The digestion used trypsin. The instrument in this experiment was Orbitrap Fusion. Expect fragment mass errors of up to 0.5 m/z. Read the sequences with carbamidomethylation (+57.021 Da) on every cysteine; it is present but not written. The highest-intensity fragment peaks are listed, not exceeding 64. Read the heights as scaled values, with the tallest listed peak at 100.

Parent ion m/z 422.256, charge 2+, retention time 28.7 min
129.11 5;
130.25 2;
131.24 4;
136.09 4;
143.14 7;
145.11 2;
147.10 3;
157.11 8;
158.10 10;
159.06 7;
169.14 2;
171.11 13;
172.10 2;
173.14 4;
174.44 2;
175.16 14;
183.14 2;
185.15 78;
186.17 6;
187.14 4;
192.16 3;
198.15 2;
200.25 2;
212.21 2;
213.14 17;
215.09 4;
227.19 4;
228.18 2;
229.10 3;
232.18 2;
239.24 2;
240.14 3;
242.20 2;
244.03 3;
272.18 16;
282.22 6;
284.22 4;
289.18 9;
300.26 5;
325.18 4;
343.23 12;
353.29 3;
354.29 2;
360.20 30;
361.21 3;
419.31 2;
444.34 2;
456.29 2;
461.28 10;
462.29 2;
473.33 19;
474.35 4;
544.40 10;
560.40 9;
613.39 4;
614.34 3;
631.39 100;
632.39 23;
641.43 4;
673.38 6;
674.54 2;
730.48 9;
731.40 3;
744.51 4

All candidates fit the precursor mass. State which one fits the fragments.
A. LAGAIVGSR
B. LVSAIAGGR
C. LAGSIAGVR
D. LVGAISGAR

B, which is LVSAIAGGR. Totals of matched b and y ions: 4 for A, 11 for B, 4 for C and 4 for D.

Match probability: 99%
What each peak is: 175.16 y(1) | 232.18 y(2) | 289.18 y(3) | 360.20 y(4) | 473.33 y(5) | 544.40 y(6) | 631.39 y(7) | 730.48 y(8) | 213.14 b(2) | 300.26 b(3) | 157.11 y(1)-H2O | 158.10 y(1)-NH3 | 613.39 y(7)-H2O | 282.22 b(3)-H2O | 353.29 b(4)-H2O | 185.15 a(2) | 641.43 a(8) | 272.18 y(3)-NH3 or a(3) | 343.23 y(4)-NH3 or a(4) | 361.21 y(4) isotope | 474.35 y(5) isotope | 632.39 y(7) isotope | 731.40 y(8) isotope